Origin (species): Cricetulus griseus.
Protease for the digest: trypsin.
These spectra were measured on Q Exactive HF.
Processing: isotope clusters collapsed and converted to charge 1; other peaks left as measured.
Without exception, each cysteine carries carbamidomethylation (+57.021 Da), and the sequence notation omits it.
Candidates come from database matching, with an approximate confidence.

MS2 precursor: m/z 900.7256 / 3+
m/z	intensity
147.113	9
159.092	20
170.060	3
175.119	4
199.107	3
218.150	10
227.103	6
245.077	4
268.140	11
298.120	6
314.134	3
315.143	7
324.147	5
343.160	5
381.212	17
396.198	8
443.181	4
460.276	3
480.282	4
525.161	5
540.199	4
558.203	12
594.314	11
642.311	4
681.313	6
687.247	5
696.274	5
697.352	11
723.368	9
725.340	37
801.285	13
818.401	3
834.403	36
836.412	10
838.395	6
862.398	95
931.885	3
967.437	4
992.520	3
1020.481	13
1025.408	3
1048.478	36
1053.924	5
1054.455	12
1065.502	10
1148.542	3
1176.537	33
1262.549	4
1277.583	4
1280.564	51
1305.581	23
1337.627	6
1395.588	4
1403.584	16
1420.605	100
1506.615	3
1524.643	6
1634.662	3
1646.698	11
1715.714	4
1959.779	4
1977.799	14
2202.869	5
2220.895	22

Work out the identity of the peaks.
b11: 1420.605
b7: 862.398
y11: 1280.564
b6: 725.340
b8: 1048.478
a7: 834.403
b9: 1176.537
b10: 1305.581
b18: 2220.895
imm W: 159.092
y3: 381.212
b11-NH3: 1403.584
b16: 1977.799
a8: 1020.481
int PESED: 558.203
b13: 1646.698
b2: 268.140
y2: 218.150
y6: 723.368
y1: 147.113
b3: 396.198
int WQ: 315.143
y7: 838.395
y13: 1524.643
int PE: 227.103
int PESEDE: 687.247
b17²⁺: 1053.924
b18-H2O: 2202.869
int ENV: 343.160
int HW: 324.147
b14-H2O: 1715.714
a10: 1277.583
y12: 1395.588
y11-H2O: 1262.549
y4: 480.282
y8: 967.437
b16-H2O: 1959.779
int ED: 245.077
a9: 1148.542
int PT: 199.107
b15²⁺: 931.885
int PES: 314.134
y13-H2O: 1506.615

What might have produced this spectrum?
1. [-17.0265]-QRQPTMHWQEDPESEDENVYAK, 0.99